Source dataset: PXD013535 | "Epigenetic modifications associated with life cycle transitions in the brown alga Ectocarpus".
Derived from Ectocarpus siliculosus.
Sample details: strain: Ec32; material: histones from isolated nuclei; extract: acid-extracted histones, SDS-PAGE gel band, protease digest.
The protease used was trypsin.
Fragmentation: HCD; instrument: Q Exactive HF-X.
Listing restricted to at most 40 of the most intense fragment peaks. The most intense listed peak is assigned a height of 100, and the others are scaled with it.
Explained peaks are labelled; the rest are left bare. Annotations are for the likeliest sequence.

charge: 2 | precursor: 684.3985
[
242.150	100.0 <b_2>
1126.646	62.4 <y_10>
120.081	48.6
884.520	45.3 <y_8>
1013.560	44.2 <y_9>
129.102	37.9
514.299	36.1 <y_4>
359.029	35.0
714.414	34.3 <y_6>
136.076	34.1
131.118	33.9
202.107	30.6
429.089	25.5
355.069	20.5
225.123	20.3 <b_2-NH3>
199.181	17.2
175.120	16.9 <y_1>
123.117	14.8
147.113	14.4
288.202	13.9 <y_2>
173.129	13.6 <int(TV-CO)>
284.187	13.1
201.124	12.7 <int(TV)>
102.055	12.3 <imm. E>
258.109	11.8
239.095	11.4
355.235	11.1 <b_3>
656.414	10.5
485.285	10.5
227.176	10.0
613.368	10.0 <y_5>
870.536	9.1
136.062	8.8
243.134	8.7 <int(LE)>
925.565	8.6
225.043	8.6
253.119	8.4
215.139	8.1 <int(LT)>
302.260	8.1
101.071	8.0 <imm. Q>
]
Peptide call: LQLEGLTVPELR
Reliability: 99%
Next best: none
Elemental formula: C61H106N16O19 | Calculated mass: 1366.7820 Da | Share of listed intensity explained: 52% | Protein: DNA-(apurinic or apyrimidinic site) endonuclease (Esi_0024_0164, D8LJA4) | Organism: Ectocarpus siliculosus